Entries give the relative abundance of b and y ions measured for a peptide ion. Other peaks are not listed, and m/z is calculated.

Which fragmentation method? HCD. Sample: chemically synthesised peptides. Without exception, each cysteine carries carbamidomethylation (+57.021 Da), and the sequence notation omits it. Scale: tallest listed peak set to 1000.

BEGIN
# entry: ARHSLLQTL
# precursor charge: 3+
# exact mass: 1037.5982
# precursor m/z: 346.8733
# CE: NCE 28
Ion m/z;Abundance;annotation
132.102;310;y1
183.106;40;b3^2+
226.622;160;b4^2+
228.146;70;b2
233.150;90;y2
283.164;380;b5^2+
339.706;370;b6^2+
365.204;100;b3
403.735;170;b7^2+
452.236;260;b4
454.259;20;b8^2+
565.320;1000;b5
678.405;620;b6
806.463;100;b7
END

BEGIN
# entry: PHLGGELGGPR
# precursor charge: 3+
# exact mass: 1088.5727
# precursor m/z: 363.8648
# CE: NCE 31
Ion m/z;Abundance;annotation
136.589;30;y2^2+
165.100;20;y3^2+
175.119;130;y1
235.119;260;b2
250.153;20;y5^2+
272.172;340;y2
296.148;40;b6^2+
329.193;140;y3
348.203;60;b3
386.215;1000;y4
405.224;20;b4
462.246;120;b5
499.299;140;y5
591.289;380;b6
628.341;30;y6
END

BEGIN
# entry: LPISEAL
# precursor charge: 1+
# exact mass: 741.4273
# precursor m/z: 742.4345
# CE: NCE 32
Ion m/z;Abundance;annotation
203.139;180;y2
211.144;1000;b2
324.228;280;b3
411.260;240;b4
419.214;80;y4
540.303;320;b5
611.340;370;b6
629.350;430;y6
END

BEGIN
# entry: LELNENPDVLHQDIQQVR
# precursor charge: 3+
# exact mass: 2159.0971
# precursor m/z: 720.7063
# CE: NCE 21
Ion m/z;Abundance;annotation
243.134;854;b2
356.218;146;b3
470.261;73;b4
512.270;49;y8^2+
568.812;24;y9^2+
599.304;98;b5
618.346;49;y10^2+
713.346;73;b6
724.386;708;y12^2+
781.408;512;y13^2+
845.929;293;y14^2+
886.474;24;y7
902.950;634;y15^2+
959.492;1000;y16^2+
1024.014;73;y17^2+
END

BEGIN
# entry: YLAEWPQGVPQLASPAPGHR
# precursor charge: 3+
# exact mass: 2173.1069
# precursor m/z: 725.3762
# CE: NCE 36
Ion m/z;Abundance;annotation
175.119;222;y1
233.630;63;y4^2+
277.155;317;b2
317.675;32;y6^2+
348.192;127;b3
369.199;32;y3
466.252;333;y4
477.234;95;b4
537.289;95;y5
565.807;48;y11^2+
634.342;635;y6
663.314;63;b5
721.374;508;y7
756.408;48;y15^2+
792.411;492;y8
849.447;16;y16^2+
905.495;286;y9
945.446;48;b8
1033.554;79;y10
1044.515;79;b9
1130.607;1000;y11
1229.675;16;y12
1286.696;95;y13
END

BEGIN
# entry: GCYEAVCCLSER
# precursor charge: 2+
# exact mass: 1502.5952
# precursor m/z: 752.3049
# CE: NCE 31
Ion m/z;Abundance;annotation
175.119;150;y1
218.059;530;b2
304.162;50;y2
381.123;120;b3
391.194;190;y3
412.673;20;y6^2+
504.278;80;y4
510.165;50;b4
581.202;40;b5
664.308;220;y5
680.271;30;b6
824.339;1000;y6
923.407;650;y7
994.444;850;y8
1123.487;570;y9
1286.550;400;y10
END

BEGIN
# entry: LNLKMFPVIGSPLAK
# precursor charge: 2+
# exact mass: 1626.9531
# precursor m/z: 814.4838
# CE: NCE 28
Ion m/z;Abundance;annotation
147.113;70;y1
218.150;90;y2
228.134;550;b2
341.218;270;b3
428.287;280;y4
469.313;120;b4
514.811;10;y10^2+
515.319;60;y5
528.817;10;b9^2+
557.328;20;b10^2+
572.340;270;y6
600.354;350;b5
600.844;20;b11^2+
644.378;290;y12^2+
649.370;10;b12^2+
685.424;110;y7
700.920;200;y13^2+
705.913;20;b13^2+
741.431;10;b14^2+
747.422;380;b6
757.942;90;y14^2+
784.493;40;y8
844.475;20;b7
881.545;1000;y9
943.543;60;b8
1028.614;620;y10
1056.627;90;b9
1113.649;20;b10
1159.654;670;y11
1200.681;80;b11
1287.749;130;y12
1400.833;40;y13
1410.818;20;b13
1481.855;30;b14
END

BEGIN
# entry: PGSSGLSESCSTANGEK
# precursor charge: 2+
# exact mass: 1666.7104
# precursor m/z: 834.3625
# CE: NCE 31
Ion m/z;Abundance;annotation
147.113;220;y1
155.081;280;b2
242.114;380;b3
329.146;140;b4
333.177;320;y3
386.167;120;b5
447.220;260;y4
499.251;390;b6
518.257;160;y5
586.283;140;b7
619.305;90;y6
706.337;110;y7
715.326;100;b8
866.367;240;y8
953.399;590;y9
1049.420;100;b11
1082.442;340;y10
1169.474;1000;y11
1221.505;100;b13
1282.558;200;y12
1339.579;270;y13
1426.611;140;y14
1513.643;100;y15
1570.665;220;y16
END